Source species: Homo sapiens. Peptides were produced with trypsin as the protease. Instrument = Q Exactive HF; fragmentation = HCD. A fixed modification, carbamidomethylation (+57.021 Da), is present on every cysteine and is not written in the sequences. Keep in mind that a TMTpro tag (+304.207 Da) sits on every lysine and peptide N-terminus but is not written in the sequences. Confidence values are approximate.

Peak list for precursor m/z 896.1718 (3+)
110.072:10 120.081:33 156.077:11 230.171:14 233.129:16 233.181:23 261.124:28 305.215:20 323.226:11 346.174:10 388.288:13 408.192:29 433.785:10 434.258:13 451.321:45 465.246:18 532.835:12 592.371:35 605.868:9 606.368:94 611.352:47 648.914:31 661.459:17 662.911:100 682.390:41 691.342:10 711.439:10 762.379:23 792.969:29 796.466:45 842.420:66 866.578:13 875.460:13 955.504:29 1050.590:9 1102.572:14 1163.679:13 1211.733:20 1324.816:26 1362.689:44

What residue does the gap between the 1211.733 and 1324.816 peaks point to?
A difference of 113.083 is observed; it matches leucine or isoleucine (L/I), residue mass 113.084.

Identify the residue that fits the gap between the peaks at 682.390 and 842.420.
The spacing of 160.030 matches cysteine (C) with carbamidomethylation, whose residue mass is 160.031.

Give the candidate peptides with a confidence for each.
EKPTFIPYFICACK
Assignment confidence: confident
Not ruled out: none

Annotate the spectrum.
imm F 120.08, internal-PY-CO 233.13, internal-PY 261.12, tag ion 305.22, internal-PTF 346.17, internal-PYF 408.19, b(2)²⁺ 433.79, b(1) 434.26, y(1) 451.32, b(4)²⁺ 532.84, b(5)²⁺ 606.37, y(2) 611.35, b(6)²⁺ 662.91, y(3) 682.39, b(7)²⁺ 711.44, b(8)²⁺ 792.97, y(4) 842.42, y(5) 955.50, y(6) 1102.57, b(5) 1211.73, b(6) 1324.82, y(8) 1362.69

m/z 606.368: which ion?
The peak at m/z 606.368 is the ion b(5)²⁺, which here means the first 5 residues (EKPTF), charge 2+.

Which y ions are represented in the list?
y1, y2, y3, y4, y5, y6 and y8.

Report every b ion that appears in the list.
b1, b2, b4, b5, b6, b7 and b8.